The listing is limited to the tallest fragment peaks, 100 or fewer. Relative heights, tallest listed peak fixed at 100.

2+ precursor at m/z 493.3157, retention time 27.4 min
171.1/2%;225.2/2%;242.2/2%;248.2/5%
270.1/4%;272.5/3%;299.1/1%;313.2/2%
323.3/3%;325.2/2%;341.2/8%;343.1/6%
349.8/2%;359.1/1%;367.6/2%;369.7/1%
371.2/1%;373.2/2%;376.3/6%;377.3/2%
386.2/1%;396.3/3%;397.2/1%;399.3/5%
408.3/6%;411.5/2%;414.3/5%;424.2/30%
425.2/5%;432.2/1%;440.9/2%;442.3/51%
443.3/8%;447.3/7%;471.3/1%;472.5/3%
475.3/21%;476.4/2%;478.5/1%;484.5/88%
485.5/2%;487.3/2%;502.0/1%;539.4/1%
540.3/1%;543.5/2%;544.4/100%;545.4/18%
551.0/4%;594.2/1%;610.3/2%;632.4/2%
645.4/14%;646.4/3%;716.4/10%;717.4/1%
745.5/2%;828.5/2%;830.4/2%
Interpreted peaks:
m/z 242.2: a3
m/z 270.1: b3
m/z 313.2: a4
m/z 341.2: b4
m/z 376.3: y1
m/z 377.3: y1 iso1
m/z 408.3: y6^2
m/z 414.3: a5
m/z 424.2: b5-H2O
m/z 425.2: b5-H2O iso1
m/z 442.3: b5
m/z 443.3: b5 iso1
m/z 447.3: y2
m/z 484.5: precursor-H2O^2
m/z 544.4: y3
m/z 545.4: y3 iso1
m/z 645.4: y4
m/z 646.4: y4 iso1
m/z 716.4: y5
m/z 717.4: y5 iso1
Assignment: VAVATPAK[+229.1629]
Posterior probability: 0.99
Molecular formula: C42[13C]4H81N10[15N]O12 | Precursor mass error: -0.2 ppm | Cleavages seen: 6 of 7 | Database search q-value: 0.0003 | Precursor neutral mass: 984.617 Da | Order not shown by the fragments: V1-A2

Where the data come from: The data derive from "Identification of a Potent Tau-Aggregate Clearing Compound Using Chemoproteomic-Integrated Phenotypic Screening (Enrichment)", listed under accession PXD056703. The sample derives from Homo sapiens. Digestion protease: trypsin. The spectra come from Orbitrap Fusion Lumos, and fragmentation was by CID. Low-resolution MS/MS; allow 0.5 m/z on fragment masses.